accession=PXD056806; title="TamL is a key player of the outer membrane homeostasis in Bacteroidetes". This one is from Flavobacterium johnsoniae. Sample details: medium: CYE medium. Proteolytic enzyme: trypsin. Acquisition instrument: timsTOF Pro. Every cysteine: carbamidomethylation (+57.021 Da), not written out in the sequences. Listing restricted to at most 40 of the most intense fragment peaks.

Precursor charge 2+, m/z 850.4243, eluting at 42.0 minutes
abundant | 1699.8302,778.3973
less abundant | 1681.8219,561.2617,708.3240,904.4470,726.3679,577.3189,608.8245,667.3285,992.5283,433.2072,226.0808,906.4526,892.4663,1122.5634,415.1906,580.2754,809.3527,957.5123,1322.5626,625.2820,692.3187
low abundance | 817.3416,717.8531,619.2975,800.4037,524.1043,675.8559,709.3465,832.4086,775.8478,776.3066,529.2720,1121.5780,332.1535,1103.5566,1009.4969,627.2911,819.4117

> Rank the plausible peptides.
TFTTQETLSNSETIK (prob. 99%)

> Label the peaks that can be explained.
433.2072 is b4-H2O | 561.2617 is b5-H2O | 577.3189 is y5 | 667.3285 is y12-NH3 2+ | 708.3240 is b6 | 717.8531 is y13-NH3 2+ | 726.3679 is y13 2+ | 778.3973 is y7 | 904.4470 is b8-H2O | 992.5283 is y9 | 1009.4969 is b9 | 1103.5566 is y10-H2O | 1121.5780 is y10 | 1322.5626 is b12-NH3

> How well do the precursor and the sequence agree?
The calculated m/z comes out at 850.4229, for an error of +1.7 ppm.

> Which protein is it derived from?
Glucose-6-phosphate isomerase (pgi, A0A1M5S0I3), residues 210 to 224.

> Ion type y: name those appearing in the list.
y5, y7, y9, y10 and y13.

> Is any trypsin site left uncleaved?
Zero missed sites.